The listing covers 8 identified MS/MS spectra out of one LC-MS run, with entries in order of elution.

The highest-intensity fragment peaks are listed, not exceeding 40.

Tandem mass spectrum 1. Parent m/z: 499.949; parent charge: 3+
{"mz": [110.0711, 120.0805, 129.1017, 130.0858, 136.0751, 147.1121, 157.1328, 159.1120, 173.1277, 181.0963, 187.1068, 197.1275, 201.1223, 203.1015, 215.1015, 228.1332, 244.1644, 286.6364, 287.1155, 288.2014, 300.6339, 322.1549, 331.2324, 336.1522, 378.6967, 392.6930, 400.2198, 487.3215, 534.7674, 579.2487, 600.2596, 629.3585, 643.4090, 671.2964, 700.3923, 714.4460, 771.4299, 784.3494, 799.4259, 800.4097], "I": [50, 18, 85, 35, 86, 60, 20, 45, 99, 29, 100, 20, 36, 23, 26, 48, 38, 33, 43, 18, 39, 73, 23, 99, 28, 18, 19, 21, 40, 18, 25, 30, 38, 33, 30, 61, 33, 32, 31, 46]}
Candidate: GGPHNHAIAGVGVALK
Probability correct: 99%
Modified residues: none
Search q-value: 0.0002
Protein: Serine hydroxymethyltransferase (LOC116295461, A0A6P8HUZ8)
Location: 315-330
Neutral mass: 1496.825 Da
Annotation:
  147.1121 y1
  331.2324 y3
  487.3215 y5
  244.1644 y5++
  643.4090 y7
  714.4460 y8
  600.2596 b6
  300.6339 b6++
  671.2964 b7
  336.1522 b7++
  392.6930 b8++
  534.7674 b12++
  129.1017 y1-H2O
  130.0858 y1-NH3
  228.1332 AGV internal
  110.0711 H immonium

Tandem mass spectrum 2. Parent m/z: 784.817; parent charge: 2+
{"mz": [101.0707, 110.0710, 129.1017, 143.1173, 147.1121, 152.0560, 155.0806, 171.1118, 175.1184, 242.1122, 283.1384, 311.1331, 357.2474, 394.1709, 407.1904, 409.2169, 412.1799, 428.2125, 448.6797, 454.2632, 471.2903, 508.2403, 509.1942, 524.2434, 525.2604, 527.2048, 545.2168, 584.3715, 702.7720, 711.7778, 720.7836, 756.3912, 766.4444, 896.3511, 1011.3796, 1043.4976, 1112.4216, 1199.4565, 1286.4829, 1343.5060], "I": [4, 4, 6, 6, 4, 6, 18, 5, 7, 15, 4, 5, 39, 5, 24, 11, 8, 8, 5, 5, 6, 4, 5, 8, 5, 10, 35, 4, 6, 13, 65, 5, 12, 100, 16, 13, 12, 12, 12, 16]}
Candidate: GAPGSSTDPC(+57.02)DDAYR
Probability correct: 99%
Modified residues: carbamidomethylation on C10
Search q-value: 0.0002
Protein: Carboxypeptidase B-like (LOC116293345, A0A6P8HJR5)
Location: 257-271
Neutral mass: 1567.619 Da
Annotation:
  175.1184 y1
  409.2169 y3
  524.2434 y4
  896.3511 y7
  448.6797 y7++
  1011.3796 y8
  1112.4216 y9
  1199.4565 y10
  1286.4829 y11
  1343.5060 y12
  720.7836 y13++
  283.1384 b4
  711.7778 y13-H2O++
  101.0707 a2
  155.0806 PG internal
  242.1122 PGS internal
  545.2168 PGSSTD internal

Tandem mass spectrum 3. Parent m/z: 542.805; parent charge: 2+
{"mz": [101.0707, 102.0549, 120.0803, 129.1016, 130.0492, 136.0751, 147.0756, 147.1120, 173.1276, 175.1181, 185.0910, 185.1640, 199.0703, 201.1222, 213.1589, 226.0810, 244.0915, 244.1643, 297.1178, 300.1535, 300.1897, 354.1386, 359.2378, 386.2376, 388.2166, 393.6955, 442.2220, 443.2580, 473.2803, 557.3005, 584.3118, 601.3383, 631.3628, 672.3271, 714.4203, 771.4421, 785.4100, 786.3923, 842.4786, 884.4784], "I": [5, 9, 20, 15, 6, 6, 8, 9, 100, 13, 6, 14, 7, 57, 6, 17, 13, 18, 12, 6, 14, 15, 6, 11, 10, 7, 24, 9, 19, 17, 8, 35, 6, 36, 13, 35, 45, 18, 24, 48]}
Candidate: SIVLDNGPAAK
Probability correct: 99%
Modified residues: none
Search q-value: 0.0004
Protein: Aminopeptidase W07G4.4 (LOC116302420, A0A6P8IMG4)
Location: 390-400
Neutral mass: 1083.595 Da
Annotation:
  147.1120 y1
  386.2376 y4
  443.2580 y5
  557.3005 y6
  672.3271 y7
  785.4100 y8
  884.4784 y9
  201.1222 b2
  300.1897 b3
  129.1016 y1-H2O
  173.1276 a2
  185.1640 IV-CO internal
  213.1589 IV internal

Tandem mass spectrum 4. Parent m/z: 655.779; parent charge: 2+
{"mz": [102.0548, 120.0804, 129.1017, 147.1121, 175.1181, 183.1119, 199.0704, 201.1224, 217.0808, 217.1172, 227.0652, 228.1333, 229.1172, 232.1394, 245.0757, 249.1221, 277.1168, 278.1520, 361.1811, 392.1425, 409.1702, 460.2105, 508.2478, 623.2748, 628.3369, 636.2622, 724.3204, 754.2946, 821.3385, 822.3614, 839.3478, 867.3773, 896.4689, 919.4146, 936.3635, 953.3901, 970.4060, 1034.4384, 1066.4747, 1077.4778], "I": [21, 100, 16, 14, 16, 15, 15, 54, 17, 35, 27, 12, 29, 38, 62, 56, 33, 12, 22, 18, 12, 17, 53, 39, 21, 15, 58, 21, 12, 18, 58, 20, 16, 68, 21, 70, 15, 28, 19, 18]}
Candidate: EDLNDTDFEGR
Probability correct: 99%
Modified residues: none
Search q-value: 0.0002
Neutral mass: 1309.543 Da
Annotation:
  175.1181 y1
  232.1394 y2
  361.1811 y3
  508.2478 y4
  623.2748 y5
  724.3204 y6
  839.3478 y7
  953.3901 y8
  1066.4747 y9
  245.0757 b2
  821.3385 y7-H2O
  936.3635 y8-NH3
  227.0652 b2-H2O
  102.0548 a1
  217.0808 a2
  201.1224 DL-CO internal
  228.1333 LN internal
  229.1172 DL internal
  249.1221 FE-CO internal
  277.1168 FE internal
  392.1425 DFE internal
  120.0804 F immonium

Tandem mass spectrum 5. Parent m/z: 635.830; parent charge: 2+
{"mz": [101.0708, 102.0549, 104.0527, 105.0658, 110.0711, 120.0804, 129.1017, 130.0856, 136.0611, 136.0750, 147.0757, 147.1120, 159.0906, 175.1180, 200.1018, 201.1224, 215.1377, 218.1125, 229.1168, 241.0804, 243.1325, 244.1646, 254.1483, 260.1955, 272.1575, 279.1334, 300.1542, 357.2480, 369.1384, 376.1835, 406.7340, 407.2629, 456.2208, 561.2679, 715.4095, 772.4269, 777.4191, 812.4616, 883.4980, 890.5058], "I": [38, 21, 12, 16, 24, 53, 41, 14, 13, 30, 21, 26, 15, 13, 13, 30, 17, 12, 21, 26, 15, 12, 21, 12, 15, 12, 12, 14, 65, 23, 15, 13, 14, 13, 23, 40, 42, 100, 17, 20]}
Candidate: EEQAPPNFPIK isolated at M+1
Probability correct: 99%
Modified residues: none
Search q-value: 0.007
Protein: non-specific serine/threonine protein kinase (LOC116300045, A0A6P8IBI6)
Location: 392-402
Neutral mass: 1269.645 Da (M+1 peak)
Annotation:
  147.1120 y1
  260.1955 y2
  357.2480 y3
  715.4095 y6
  812.4616 y7
  406.7340 y7++
  883.4980 y8
  129.1017 y1-H2O
  130.0856 y1-NH3
  241.0804 b2-H2O
  369.1384 b3-H2O
  102.0549 a1
  200.1018 QA internal
  456.2208 PPNF internal
  101.0708 Q immonium
  120.0804 F immonium

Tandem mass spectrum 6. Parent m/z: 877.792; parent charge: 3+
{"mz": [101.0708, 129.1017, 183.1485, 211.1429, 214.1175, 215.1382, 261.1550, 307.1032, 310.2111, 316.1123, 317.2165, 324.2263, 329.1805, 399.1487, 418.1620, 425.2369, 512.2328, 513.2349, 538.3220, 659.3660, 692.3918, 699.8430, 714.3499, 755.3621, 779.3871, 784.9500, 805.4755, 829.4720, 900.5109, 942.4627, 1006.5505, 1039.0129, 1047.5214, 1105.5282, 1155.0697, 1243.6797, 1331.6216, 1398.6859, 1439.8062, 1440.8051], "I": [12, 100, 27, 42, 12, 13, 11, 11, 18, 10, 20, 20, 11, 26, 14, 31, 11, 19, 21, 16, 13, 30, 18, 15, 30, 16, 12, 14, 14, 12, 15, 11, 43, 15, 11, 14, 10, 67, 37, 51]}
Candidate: IPIVDPGISNVQPSGSYKPYSDGLK
Probability correct: 90%
Modified residues: none
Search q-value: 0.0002
Protein: Lysosomal alpha-glucosidase-like (LOC116308764, A0A6P8J4W8)
Location: 400-424
Neutral mass: 2630.354 Da
Annotation:
  317.2165 y3
  779.3871 y7
  1398.6859 y13
  699.8430 y13++
  1047.5214 y20++
  211.1429 b2
  324.2263 b3
  538.3220 b5
  692.3918 b7
  805.4755 b8
  1006.5505 b10
  129.1017 y1-H2O
  755.3621 y14-NH3++
  1039.0129 y20-NH3++
  183.1485 a2
  214.1175 NV internal
  310.2111 PIV internal
  425.2369 PIVD internal
  101.0708 Q immonium

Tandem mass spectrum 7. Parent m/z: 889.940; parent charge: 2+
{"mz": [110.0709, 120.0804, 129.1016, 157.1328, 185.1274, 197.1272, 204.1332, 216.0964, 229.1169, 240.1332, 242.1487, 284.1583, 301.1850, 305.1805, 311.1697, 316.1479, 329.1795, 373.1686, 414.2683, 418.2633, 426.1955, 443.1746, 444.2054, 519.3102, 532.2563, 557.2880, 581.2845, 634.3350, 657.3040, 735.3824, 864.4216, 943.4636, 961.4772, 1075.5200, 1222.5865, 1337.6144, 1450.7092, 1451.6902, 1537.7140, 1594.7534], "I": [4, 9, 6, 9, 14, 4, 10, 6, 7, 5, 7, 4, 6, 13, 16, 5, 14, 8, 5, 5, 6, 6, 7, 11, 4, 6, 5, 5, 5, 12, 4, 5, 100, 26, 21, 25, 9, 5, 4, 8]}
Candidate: IAGSLDFNPETDTLTGK
Probability correct: 99%
Modified residues: none
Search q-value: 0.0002
Protein: Aconitate hydratase, mitochondrial (LOC116305965, A0A6P8IWQ4)
Location: 501-517
Neutral mass: 1777.865 Da
Annotation:
  204.1332 y2
  305.1805 y3
  418.2633 y4
  519.3102 y5
  634.3350 y6
  735.3824 y7
  864.4216 y8
  961.4772 y9
  1075.5200 y10
  1222.5865 y11
  1337.6144 y12
  1450.7092 y13
  1537.7140 y14
  1594.7534 y15
  185.1274 b2
  242.1487 b3
  329.1795 b4
  557.2880 b6
  129.1016 y1-H2O
  943.4636 y9-H2O
  311.1697 b4-H2O
  157.1328 a2
  301.1850 a4
  216.0964 AGS internal
  229.1169 LD internal
  316.1479 SLD internal
  373.1686 GSLD internal
  443.1746 PETD internal
  657.3040 PETDTL internal
  120.0804 F immonium

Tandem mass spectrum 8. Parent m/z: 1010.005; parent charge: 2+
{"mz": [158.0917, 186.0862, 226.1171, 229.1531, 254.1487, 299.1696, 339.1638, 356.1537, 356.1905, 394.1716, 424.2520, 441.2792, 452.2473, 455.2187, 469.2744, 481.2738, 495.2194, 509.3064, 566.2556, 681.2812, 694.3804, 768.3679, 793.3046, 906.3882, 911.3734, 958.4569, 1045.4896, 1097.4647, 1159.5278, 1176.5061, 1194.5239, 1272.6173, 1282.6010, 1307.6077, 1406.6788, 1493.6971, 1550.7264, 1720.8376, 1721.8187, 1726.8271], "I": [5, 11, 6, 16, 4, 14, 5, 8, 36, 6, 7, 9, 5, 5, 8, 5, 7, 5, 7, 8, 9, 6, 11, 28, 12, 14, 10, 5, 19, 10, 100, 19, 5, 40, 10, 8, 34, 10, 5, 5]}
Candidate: NALGIGSVRPSITEDATCSK
Probability correct: 90%
Modified residues: none
Protein: Testin-like (LOC116301241, A0A6P8IHD7)
Location: 176-195
Neutral mass: 2017.995 Da
Annotation:
  1307.6077 y12
  1406.6788 y13
  1493.6971 y14
  1550.7264 y15
  1720.8376 y17
  186.0862 b2
  299.1696 b3
  356.1905 b4
  469.2744 b5
  339.1638 b4-NH3
  452.2473 b5-NH3
  694.3804 b8-H2O
  158.0917 a2
  441.2792 a5

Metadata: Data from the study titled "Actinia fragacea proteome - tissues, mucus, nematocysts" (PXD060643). This one is from Actinia fragacea. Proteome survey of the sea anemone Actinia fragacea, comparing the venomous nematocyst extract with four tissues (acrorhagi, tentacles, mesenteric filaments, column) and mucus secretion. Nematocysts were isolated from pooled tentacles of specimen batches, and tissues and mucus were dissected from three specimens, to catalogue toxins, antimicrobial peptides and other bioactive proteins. The sample: extract: SDT buffer protein extract, trypsin digest. Protease used: trypsin. Recorded on Q Exactive HF.